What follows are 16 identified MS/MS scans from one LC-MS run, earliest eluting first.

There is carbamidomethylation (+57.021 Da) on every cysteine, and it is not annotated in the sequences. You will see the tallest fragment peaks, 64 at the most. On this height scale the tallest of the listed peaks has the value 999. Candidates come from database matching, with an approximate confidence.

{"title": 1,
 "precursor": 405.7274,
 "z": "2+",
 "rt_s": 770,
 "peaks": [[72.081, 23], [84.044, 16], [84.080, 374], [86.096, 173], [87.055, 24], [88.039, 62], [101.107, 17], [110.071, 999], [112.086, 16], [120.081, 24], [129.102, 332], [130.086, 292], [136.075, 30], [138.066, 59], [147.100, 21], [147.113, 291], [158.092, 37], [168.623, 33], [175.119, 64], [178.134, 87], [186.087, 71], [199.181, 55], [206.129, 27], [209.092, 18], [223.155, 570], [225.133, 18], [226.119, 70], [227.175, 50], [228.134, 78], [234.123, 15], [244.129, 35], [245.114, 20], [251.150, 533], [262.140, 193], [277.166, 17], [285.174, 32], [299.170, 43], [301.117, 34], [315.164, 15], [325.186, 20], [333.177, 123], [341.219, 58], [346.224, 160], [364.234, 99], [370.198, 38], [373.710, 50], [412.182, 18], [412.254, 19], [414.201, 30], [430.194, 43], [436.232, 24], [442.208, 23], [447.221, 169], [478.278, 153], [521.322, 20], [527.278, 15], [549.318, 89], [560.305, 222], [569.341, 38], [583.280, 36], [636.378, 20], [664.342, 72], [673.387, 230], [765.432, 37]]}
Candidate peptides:
- HLINADK | 0.99
Bonds covered: 6 of 6
Source protein: D-3-phosphoglycerate dehydrogenase (TGME49_239820, A0A125YMY9)
Order not shown by the fragments: none
Peaks accounted for: 84.080 imm. K-NH3, 86.096 imm. L/I, 87.055 imm. N, 88.039 imm. D, 101.107 imm. K, 110.071 imm. H, 129.102 y1-H2O, 130.086 y1-NH3, 147.113 y1, 158.092 internal-NA-CO, 186.087 internal-NA, 199.181 internal-LI-CO, 223.155 a2, 227.175 internal-LI, 228.134 internal-IN, 244.129 y2-H2O, 245.114 y2-NH3, 251.150 b2, 262.140 y2, 299.170 internal-INA, 315.164 y3-H2O, 333.177 y3, 341.219 internal-LIN, 346.224 b3-H2O, 364.234 b3, 412.254 internal-LINA, 414.201 internal-INAD, 430.194 y4-NH3, 447.221 y4, 478.278 b4, 521.322 a5, 549.318 b5, 560.305 y5, 664.342 b6, 673.387 y6

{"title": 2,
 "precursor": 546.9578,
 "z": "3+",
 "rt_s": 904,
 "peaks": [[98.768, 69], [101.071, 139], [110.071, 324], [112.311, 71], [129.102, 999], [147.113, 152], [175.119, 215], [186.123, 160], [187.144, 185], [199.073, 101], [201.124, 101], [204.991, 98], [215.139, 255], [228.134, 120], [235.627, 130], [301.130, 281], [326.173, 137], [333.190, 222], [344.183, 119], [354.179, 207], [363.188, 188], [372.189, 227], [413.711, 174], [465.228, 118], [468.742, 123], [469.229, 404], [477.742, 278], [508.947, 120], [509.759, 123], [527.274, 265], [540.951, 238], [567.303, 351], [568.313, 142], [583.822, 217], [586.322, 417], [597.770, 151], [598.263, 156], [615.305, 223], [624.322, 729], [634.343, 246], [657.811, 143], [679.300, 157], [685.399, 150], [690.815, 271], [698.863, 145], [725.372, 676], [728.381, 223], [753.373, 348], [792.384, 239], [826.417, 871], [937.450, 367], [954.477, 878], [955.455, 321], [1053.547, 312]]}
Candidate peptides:
- GGKETLVQTTGPHGTR | 0.99
Bonds covered: 13 of 15
Source protein: Peptidase, M28 family protein (TGME49_225850, S8F0T7)
Order not shown by the fragments: G14-T15
Peaks accounted for: 101.071 imm. Q, 110.071 imm. H, 175.119 y1, 186.123 internal-GK, 187.144 internal-TL-CO, 215.139 internal-TL, 228.134 internal-VQ, 235.627 y4++, 326.173 internal-ETL-H2O, 333.190 y3, 344.183 internal-ETL, 354.179 b4-H2O, 363.188 y7++, 372.189 b4, 413.711 y8++, 468.742 y9-H2O++, 469.229 y9-NH3++, 477.742 y9++, 508.947 y14+++, 527.274 y10++, 540.951 precursor-H2O+++, 567.303 y5, 568.313 b6-H2O, 583.822 y11++, 586.322 b6, 624.322 y6, 634.343 y12++, 698.863 y13++, 725.372 y7, 826.417 y8, 937.450 y9-NH3, 954.477 y9, 1053.547 y10

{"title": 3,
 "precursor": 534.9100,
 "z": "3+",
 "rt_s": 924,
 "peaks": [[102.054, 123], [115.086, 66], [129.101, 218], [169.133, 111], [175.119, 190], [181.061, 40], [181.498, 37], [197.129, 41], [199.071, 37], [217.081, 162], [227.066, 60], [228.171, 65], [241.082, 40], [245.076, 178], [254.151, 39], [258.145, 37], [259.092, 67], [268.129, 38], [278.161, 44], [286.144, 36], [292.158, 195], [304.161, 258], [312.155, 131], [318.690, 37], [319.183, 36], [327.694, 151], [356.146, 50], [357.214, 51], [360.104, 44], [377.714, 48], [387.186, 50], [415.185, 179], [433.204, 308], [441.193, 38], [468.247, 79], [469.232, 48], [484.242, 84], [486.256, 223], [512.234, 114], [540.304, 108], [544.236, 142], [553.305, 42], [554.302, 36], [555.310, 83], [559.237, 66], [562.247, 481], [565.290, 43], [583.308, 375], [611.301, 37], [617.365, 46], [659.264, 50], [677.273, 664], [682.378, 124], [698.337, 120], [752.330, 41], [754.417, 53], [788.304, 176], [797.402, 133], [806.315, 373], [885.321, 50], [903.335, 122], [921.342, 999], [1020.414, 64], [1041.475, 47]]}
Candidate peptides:
- VKEEPVDEDEEER | 0.99
Bonds covered: 12 of 12
Source protein: rRNA pseudouridine synthase (TGME49_214210, A0A125YRK1)
Order not shown by the fragments: none
Peaks accounted for: 102.054 imm. E, 169.133 internal-PV-CO, 175.119 y1, 197.129 internal-PV, 217.081 internal-DE-CO, 227.066 internal-DE-H2O, 228.171 b2, 241.082 internal-EE-H2O, 245.076 internal-DE, 258.145 internal-KE, 259.092 internal-EE, 292.158 b5++, 304.161 y2, 312.155 internal-PVD, 356.146 internal-EEP, 357.214 b3, 360.104 internal-DED, 387.186 internal-KEE, 433.204 y3, 468.247 b4-H2O, 469.232 b4-NH3, 484.242 internal-KEEP, 486.256 b4, 512.234 b9-H2O++, 544.236 y4-H2O, 555.310 a5, 559.237 y9++, 562.247 y4, 583.308 b5, 659.264 y5-H2O, 677.273 y5, 682.378 b6, 752.330 y12++, 788.304 y6-H2O, 797.402 b7, 806.315 y6, 903.335 y7-H2O, 921.342 y7, 1020.414 y8, 1041.475 b9

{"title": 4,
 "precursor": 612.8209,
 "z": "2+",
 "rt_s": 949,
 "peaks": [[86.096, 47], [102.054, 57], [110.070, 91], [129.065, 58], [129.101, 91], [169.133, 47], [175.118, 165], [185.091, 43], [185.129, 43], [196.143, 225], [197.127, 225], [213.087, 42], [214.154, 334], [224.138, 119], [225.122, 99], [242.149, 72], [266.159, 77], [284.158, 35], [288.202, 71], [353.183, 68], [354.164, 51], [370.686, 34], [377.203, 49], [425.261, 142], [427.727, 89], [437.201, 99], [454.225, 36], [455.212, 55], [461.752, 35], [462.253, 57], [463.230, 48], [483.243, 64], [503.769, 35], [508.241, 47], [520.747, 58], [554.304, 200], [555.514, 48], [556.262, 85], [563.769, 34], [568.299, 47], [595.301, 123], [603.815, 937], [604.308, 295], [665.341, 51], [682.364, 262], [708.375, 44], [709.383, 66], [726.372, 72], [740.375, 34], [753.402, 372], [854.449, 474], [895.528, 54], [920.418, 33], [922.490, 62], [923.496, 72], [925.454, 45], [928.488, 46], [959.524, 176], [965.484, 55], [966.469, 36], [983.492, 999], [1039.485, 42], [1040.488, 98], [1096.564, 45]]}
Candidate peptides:
- QIETAQEHIR | 0.99
Bonds covered: 9 of 9
Source protein: Activating signal cointegrator 1 complex subunit 3 family 1 ASCC3L1, putative (TGME49_223390, S8G5E6)
Order not shown by the fragments: none
Peaks accounted for: 86.096 imm. L/I, 102.054 imm. E, 110.070 imm. H, 175.118 y1, 214.154 a2, 224.138 b2-H2O, 225.122 b2-NH3, 242.149 b2, 288.202 y2, 353.183 b3-H2O, 354.164 b3-NH3, 377.203 y6++, 425.261 y3, 427.727 y7++, 454.225 b4-H2O, 455.212 b4-NH3, 483.243 y8-H2O++, 554.304 y4, 603.815 precursor-H2O++, 604.308 precursor-NH3++, 665.341 y5-NH3, 682.364 y5, 753.402 y6, 854.449 y7, 920.418 b8-NH3, 965.484 y8-H2O, 966.469 y8-NH3, 983.492 y8, 1096.564 y9

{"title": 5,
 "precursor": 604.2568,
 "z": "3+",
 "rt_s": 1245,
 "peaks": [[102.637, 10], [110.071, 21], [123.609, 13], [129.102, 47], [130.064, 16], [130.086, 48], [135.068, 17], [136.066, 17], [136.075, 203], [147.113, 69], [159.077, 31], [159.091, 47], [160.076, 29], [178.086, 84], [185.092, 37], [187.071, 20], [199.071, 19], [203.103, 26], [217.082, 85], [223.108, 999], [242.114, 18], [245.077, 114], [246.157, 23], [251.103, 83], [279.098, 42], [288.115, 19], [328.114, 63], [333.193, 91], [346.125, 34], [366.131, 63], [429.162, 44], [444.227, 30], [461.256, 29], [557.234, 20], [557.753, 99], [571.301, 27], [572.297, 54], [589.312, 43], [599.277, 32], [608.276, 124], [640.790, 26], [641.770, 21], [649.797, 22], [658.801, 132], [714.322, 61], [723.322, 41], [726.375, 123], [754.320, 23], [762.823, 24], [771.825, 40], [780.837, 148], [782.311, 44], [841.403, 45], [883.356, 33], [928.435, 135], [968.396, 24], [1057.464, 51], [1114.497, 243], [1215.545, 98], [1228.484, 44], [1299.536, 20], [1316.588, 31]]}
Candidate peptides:
- SYDETTGESDHQQWK | 0.99
Bonds covered: 13 of 14
Order not shown by the fragments: S1-Y2
Peaks accounted for: 110.071 imm. H, 129.102 y1-H2O, 130.086 y1-NH3, 136.075 imm. Y, 147.113 y1, 159.077 internal-TG, 159.091 imm. W, 185.092 internal-TT-H2O, 187.071 internal-GE, 199.071 internal-ES-H2O, 203.103 internal-TT, 217.082 internal-ES, 223.108 a2, 245.077 internal-DE, 251.103 b2, 279.098 internal-YD, 328.114 internal-DET-H2O, 333.193 y2, 346.125 internal-DET, 366.131 b3, 444.227 y3-NH3, 461.256 y3, 557.753 y9++, 571.301 y4-H2O, 589.312 y4, 599.277 y10-H2O++, 608.276 y10++, 649.797 y11-H2O++, 658.801 y11++, 714.322 y12-H2O++, 723.322 y12++, 726.375 y5, 771.825 y13-H2O++, 780.837 y13++, 841.403 y6, 928.435 y7, 1057.464 y8, 1114.497 y9, 1215.545 y10, 1316.588 y11

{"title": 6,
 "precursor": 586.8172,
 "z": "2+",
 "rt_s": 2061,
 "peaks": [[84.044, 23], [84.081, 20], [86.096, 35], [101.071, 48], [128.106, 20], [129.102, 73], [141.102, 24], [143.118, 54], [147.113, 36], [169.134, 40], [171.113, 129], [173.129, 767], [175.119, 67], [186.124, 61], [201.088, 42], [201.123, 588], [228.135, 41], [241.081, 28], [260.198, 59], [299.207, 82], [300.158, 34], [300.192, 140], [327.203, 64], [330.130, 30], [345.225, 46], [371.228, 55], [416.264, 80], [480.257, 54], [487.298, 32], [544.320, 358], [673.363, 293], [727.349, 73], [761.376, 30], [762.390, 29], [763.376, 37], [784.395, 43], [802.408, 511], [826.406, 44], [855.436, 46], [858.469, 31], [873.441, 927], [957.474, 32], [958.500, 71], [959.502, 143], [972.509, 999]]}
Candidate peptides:
- TVVAEEGAAGLR | 0.99
Bonds covered: 9 of 11
Source protein: Phosphate carrier, putative (TGME49_278990, A0A125YTR3)
Order not shown by the fragments: T1-V2, G10-L11
Peaks accounted for: 84.044 imm. E-H2O, 86.096 imm. L/I, 143.118 internal-VA-CO, 171.113 internal-VA, 173.129 a2, 175.119 y1, 201.088 internal-AE, 201.123 b2, 300.158 internal-VAE, 300.192 b3, 330.130 internal-AEE, 345.225 y3, 371.228 b4, 416.264 y4, 487.298 y5, 544.320 y6, 673.363 y7, 784.395 y8-H2O, 802.408 y8, 855.436 y9-H2O, 873.441 y9, 972.509 y10

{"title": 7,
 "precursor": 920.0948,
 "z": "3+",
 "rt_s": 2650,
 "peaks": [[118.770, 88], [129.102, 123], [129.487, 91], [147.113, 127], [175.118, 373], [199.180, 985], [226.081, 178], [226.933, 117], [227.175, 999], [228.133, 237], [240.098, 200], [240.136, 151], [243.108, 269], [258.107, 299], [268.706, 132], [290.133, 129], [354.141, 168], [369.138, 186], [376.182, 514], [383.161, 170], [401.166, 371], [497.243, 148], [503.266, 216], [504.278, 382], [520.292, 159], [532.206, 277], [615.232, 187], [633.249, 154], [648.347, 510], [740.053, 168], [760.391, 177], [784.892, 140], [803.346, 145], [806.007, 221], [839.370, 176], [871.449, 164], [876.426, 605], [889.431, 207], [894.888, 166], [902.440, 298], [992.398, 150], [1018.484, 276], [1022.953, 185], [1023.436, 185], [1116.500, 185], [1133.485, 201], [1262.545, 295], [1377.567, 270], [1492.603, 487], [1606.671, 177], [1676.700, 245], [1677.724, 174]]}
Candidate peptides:
- LLVQNQQEEALDDEDEEQQKGGDK | 0.99
Bonds covered: 13 of 23
Source protein: SWI2/SNF2-containing PHD finger protein (TGME49_236970, S8EW83)
Order not shown by the fragments: V3-E9, G21-D23
Peaks accounted for: 129.102 y1-H2O, 147.113 y1, 199.180 a2, 227.175 b2, 228.133 internal-VQ, 240.098 internal-QE-H2O, 243.108 internal-QN, 258.107 internal-QE, 376.182 y4, 504.278 y5, 760.391 y7, 803.346 y14++, 889.431 y8, 894.888 y16-NH3++, 1018.484 y9, 1022.953 y18-H2O++, 1023.436 y18-NH3++, 1116.500 y10-NH3, 1133.485 y10, 1262.545 y11, 1377.567 y12, 1492.603 y13, 1676.700 y15

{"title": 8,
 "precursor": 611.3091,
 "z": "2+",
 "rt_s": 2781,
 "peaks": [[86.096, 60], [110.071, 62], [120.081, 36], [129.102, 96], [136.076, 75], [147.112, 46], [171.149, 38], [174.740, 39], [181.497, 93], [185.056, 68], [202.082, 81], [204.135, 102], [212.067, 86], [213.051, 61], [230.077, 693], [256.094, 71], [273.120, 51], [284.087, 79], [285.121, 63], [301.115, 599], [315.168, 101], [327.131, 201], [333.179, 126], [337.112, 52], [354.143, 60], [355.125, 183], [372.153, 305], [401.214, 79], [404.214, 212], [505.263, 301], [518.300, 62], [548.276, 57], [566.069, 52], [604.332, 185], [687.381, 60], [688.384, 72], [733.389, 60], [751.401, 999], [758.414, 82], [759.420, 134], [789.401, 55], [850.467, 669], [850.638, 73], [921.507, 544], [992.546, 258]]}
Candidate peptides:
- DNAAVFVTAEGK | 0.99
Bonds covered: 10 of 11
Source protein: Tyrosine specific protein phosphatases domain-containing protein (TGME49_221230, S8FDZ3)
Order not shown by the fragments: D1-N2
Peaks accounted for: 120.081 imm. F, 129.102 y1-H2O, 147.112 y1, 202.082 a2, 204.135 y2, 212.067 b2-H2O, 213.051 b2-NH3, 230.077 b2, 273.120 a3, 284.087 b3-NH3, 301.115 b3, 315.168 y3-H2O, 333.179 y3, 354.143 b4-H2O, 355.125 b4-NH3, 372.153 b4, 404.214 y4, 505.263 y5, 604.332 y6, 733.389 y7-H2O, 751.401 y7, 850.467 y8, 921.507 y9, 992.546 y10

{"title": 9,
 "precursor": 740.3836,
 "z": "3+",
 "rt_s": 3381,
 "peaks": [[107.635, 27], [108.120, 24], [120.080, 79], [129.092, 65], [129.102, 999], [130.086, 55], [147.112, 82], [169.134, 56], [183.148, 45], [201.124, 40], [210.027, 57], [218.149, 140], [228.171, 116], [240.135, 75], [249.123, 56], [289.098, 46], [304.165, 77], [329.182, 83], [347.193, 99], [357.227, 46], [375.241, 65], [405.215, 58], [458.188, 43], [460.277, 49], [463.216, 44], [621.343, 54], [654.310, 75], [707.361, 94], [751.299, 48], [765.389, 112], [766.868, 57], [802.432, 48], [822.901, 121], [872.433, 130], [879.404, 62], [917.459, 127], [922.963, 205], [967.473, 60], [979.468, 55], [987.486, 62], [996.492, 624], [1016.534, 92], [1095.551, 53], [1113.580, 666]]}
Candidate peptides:
- VKFTVDCQKPVDDNIIEAK | 0.99
Bonds covered: 16 of 18
Source protein: Large ribosomal subunit protein eL22 (TGRH88_031200, A0A7J6K8Z6)
Order not shown by the fragments: C7-Q8, N14-I15
Peaks accounted for: 120.080 imm. F, 129.102 y1-H2O, 130.086 y1-NH3, 147.112 y1, 201.124 y2-NH3, 218.149 y2, 228.171 b2, 249.123 internal-FT, 289.098 internal-CQ, 329.182 y3-H2O, 347.193 y3, 357.227 b3-H2O, 375.241 b3, 458.188 internal-DDNI, 460.277 y4, 463.216 internal-FTVD, 621.343 y11++, 654.310 internal-PVDDNI, 707.361 y18+++, 765.389 y13++, 766.868 b13++, 802.432 y7, 822.901 y14++, 872.433 y15++, 917.459 y8, 922.963 y16++, 987.486 y17-H2O++, 996.492 y17++, 1016.534 y9, 1113.580 y10

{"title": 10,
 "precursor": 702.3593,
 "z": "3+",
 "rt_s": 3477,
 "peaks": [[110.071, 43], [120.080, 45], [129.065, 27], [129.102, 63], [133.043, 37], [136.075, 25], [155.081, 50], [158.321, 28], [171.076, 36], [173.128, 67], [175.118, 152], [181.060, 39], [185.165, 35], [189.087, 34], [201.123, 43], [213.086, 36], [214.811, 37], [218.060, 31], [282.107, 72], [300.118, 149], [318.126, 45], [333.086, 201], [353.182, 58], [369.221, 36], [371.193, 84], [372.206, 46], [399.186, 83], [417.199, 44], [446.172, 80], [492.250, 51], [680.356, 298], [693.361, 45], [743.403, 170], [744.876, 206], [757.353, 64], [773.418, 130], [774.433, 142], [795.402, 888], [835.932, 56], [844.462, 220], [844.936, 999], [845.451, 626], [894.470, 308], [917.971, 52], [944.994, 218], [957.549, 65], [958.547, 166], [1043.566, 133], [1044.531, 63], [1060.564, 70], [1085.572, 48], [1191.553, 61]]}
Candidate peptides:
- ESTVVTECRPEILVTSER | 0.99
Bonds covered: 8 of 17
Source protein: Uncharacterized protein (TGME49_244470, S8GFE9)
Order not shown by the fragments: E1-S2, C8-R9, P10-E17
Peaks accounted for: 133.043 imm. C(cam), 173.128 internal-TV-CO, 175.118 y1, 189.087 a2, 201.123 internal-TV, 300.118 b3-H2O, 318.126 b3, 399.186 b4-H2O, 417.199 b4, 680.356 y11++, 744.876 y12++, 795.402 y13++, 835.932 y14-H2O++, 844.936 y14++, 894.470 y15++, 944.994 y16++, 1043.566 y9

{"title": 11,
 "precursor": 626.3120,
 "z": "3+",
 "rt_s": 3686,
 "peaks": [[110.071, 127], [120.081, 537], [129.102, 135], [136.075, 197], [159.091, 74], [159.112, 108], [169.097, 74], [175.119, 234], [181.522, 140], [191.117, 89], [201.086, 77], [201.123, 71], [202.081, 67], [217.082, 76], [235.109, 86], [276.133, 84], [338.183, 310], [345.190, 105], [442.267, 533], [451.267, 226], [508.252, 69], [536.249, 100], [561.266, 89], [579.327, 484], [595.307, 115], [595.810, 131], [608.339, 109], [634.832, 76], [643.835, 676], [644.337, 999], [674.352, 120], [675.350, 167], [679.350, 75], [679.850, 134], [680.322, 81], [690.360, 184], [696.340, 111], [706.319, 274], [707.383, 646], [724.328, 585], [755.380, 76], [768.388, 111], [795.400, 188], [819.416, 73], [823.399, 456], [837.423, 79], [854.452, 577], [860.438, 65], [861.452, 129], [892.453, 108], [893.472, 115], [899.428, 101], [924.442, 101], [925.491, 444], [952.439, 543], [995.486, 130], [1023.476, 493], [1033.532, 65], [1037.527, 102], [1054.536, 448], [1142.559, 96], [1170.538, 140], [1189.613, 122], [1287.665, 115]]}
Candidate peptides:
- YRSESTVEAFQQIYR | 0.99
Bonds covered: 10 of 14
Source protein: MC family transporter, putative (TGME49_249702, A0A125YVW4)
Order not shown by the fragments: Y1-E4, S5-T6
Peaks accounted for: 120.081 imm. F, 136.075 imm. Y, 175.119 y1, 201.086 internal-EA, 201.123 internal-TV, 217.082 internal-SE, 276.133 internal-FQ, 338.183 y2, 451.267 y3, 508.252 a4, 536.249 b4, 579.327 y4, 690.360 y5-NH3, 706.319 b6-H2O, 707.383 y5, 724.328 b6, 795.400 a7, 823.399 b7, 837.423 y6-NH3, 854.452 y6, 924.442 a8, 925.491 y7, 952.439 b8, 995.486 a9, 1023.476 b9, 1054.536 y8, 1170.538 b10

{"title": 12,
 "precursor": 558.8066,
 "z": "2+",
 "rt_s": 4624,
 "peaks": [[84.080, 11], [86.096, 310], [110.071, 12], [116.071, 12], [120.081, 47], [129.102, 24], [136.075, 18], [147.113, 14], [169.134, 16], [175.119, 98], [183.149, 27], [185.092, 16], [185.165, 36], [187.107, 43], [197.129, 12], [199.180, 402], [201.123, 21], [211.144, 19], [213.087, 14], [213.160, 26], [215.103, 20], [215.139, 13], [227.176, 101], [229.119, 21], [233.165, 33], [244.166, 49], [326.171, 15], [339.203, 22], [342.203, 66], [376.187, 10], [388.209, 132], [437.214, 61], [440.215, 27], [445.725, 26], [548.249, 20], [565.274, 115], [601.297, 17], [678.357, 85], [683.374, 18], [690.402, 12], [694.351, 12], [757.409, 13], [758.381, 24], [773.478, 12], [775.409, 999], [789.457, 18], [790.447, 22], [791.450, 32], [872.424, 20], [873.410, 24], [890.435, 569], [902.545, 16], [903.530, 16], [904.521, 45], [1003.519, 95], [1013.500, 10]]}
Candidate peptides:
- IIDPLQFDR | 0.99
Bonds covered: 7 of 8
Source protein: Uncharacterized protein (TGME49_258970, S8F418)
Order not shown by the fragments: F7-D8
Peaks accounted for: 86.096 imm. L/I, 120.081 imm. F, 175.119 y1, 183.149 internal-PL-CO, 185.092 internal-DP-CO, 199.180 a2, 201.123 internal-ID-CO, 211.144 internal-PL, 213.087 internal-DP, 227.176 b2, 229.119 internal-ID, 326.171 internal-IDP, 339.203 internal-PLQ, 342.203 b3, 388.209 y6++, 437.214 y3, 445.725 y7++, 548.249 y4-NH3, 565.274 y4, 601.297 internal-PLQFD, 678.357 y5, 758.381 y6-NH3, 775.409 y6, 872.424 y7-H2O, 873.410 y7-NH3, 890.435 y7, 1003.519 y8

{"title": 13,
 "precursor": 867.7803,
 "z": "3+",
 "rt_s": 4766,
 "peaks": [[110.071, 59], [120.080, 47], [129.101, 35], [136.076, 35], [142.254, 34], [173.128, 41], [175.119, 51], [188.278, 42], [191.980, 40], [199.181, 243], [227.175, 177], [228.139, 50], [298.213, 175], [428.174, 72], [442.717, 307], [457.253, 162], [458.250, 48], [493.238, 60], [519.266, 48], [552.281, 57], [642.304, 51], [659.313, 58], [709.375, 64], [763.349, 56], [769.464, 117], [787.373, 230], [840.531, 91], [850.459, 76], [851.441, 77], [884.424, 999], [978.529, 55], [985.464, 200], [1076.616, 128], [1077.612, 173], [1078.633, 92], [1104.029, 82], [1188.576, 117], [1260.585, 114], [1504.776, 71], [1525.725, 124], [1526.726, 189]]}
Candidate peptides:
- LLAAGVDLSHVPGDASLTPGASDQGPR | 0.90
Bonds covered: 9 of 26
Order not shown by the fragments: A4-V11, P12-L17, G20-A21, S22-D23, Q24-P26
Peaks accounted for: 110.071 imm. H, 175.119 y1, 199.181 a2, 227.175 b2, 298.213 b3, 442.717 y9++, 457.253 y4, 493.238 y10++, 659.313 y6, 787.373 y8, 850.459 b18-H2O++, 884.424 y9, 985.464 y10, 1076.616 b11, 1525.725 y16, 1526.726 y16 13C

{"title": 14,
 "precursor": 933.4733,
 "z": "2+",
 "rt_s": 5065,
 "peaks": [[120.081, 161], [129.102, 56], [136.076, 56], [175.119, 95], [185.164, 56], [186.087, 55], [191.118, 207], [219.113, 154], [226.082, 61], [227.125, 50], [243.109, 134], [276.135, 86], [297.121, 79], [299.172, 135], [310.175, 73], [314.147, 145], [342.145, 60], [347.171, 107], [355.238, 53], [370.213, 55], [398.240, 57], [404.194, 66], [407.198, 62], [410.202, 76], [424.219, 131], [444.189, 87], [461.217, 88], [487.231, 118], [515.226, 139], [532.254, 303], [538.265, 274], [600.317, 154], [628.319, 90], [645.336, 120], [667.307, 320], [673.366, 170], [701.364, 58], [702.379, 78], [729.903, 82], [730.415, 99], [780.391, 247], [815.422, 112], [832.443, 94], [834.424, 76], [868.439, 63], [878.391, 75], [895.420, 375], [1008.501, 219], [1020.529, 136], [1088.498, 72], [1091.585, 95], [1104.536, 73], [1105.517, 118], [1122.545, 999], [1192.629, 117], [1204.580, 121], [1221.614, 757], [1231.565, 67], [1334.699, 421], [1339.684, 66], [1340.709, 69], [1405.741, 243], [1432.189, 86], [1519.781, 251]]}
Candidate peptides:
- AFQNALVNLDIENNYK | 0.99
Bonds covered: 13 of 15
Source protein: Alpha-1,4 glucan phosphorylase (TGME49_310670, S8EYF4)
Order not shown by the fragments: A1-F2, Y15-K16
Peaks accounted for: 120.081 imm. F, 129.102 y1-H2O, 136.076 imm. Y, 186.087 internal-NA, 191.118 a2, 219.113 b2, 243.109 internal-QN, 276.135 internal-FQ, 299.172 internal-NAL, 310.175 y2, 314.147 internal-QNA, 347.171 b3, 398.240 internal-NALV, 407.198 y3-NH3, 424.219 y3, 444.189 b4-NH3, 461.217 b4, 515.226 b5-NH3, 532.254 b5, 538.265 y4, 645.336 b6, 667.307 y5, 780.391 y6, 815.422 y14-H2O++, 878.391 y7-NH3, 895.420 y7, 1008.501 y8, 1104.536 y9-H2O, 1105.517 y9-NH3, 1122.545 y9, 1204.580 y10-NH3, 1221.614 y10, 1334.699 y11, 1405.741 y12, 1519.781 y13

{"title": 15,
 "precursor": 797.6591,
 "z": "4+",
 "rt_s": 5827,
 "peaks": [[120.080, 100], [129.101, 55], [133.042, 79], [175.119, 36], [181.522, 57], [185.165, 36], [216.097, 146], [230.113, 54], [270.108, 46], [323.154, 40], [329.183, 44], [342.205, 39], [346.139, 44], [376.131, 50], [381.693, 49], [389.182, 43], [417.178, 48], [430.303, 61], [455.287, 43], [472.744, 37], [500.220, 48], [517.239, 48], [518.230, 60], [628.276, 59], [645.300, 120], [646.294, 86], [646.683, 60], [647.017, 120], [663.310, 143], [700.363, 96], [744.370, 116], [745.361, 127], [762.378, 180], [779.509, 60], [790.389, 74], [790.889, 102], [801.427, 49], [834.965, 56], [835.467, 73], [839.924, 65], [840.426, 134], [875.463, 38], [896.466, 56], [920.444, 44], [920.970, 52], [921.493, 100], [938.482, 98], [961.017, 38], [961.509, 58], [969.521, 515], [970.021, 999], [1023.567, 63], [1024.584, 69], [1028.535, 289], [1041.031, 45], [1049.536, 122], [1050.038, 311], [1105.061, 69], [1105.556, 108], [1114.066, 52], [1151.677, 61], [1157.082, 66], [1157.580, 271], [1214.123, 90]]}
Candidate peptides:
- QSFATQVLSQCPGDFEQLKEDVHLAVLK | 0.90
Bonds covered: 10 of 27
Source protein: Heat shock protein 101, putative (TGME49_257990, S8GLC5)
Order not shown by the fragments: Q1-S2, F3-Q6, S9-Q10, P12-D14, F15-L18, K19-D21, V22-L24, A25-K28
Peaks accounted for: 120.080 imm. F, 129.101 y1-H2O, 133.042 imm. C(cam), 216.097 b2, 270.108 internal-PGD, 329.183 internal-TQV, 346.139 b3-NH3, 376.131 internal-SQC, 417.178 b4-NH3, 430.303 y4, 517.239 b5-H2O, 645.300 b6-H2O, 646.683 y17+++, 647.017 y17+++ 13C, 663.310 b6, 744.370 b7-H2O, 762.378 b7, 779.509 y7, 834.965 y14++, 835.467 y14++ 13C, 875.463 b8, 969.521 y17++, 970.021 y17++ 13C, 1041.031 y18-NH3++, 1049.536 y18++, 1105.061 y19-NH3++, 1105.556 y19-NH3++ 13C, 1151.677 y10, 1157.082 y20++

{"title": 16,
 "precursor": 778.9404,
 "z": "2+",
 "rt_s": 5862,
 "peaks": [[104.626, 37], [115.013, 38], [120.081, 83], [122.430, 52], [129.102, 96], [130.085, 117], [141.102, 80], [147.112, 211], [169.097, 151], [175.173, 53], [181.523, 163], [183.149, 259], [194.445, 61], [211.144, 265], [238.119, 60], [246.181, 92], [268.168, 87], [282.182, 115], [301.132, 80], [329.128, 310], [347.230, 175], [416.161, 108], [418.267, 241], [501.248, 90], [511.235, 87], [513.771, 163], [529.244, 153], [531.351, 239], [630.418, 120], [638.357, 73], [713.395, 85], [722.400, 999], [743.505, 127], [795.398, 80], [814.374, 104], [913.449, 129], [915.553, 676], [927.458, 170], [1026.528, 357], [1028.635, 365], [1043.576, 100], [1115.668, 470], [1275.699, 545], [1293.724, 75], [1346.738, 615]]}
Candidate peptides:
- LPACSLGDLVLATVK | 0.99
Bonds covered: 13 of 14
Source protein: Ribosomal protein RPL23 (RPL23, A0A125YJR7)
Order not shown by the fragments: G7-D8
Peaks accounted for: 129.102 y1-H2O, 130.085 y1-NH3, 141.102 internal-PA-CO, 147.112 y1, 169.097 internal-PA, 183.149 a2, 211.144 b2, 246.181 y2, 282.182 b3, 329.128 internal-PAC, 347.230 y3, 416.161 internal-PACS, 418.267 y4, 501.248 a5, 511.235 b5-H2O, 529.244 b5, 531.351 y5, 630.418 y6, 638.357 y12++, 713.395 y14-H2O++, 722.400 y14++, 743.505 y7, 814.374 b8, 915.553 y9, 927.458 b9, 1026.528 b10, 1028.635 y10, 1115.668 y11, 1275.699 y12, 1346.738 y13

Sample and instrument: Organism(s): Toxoplasma gondii ME49. Experimental condition: strain: ME49; extract: in-gel tryptic digest. Peptides were produced with trypsin as the protease. Spectrometer: Orbitrap Eclipse.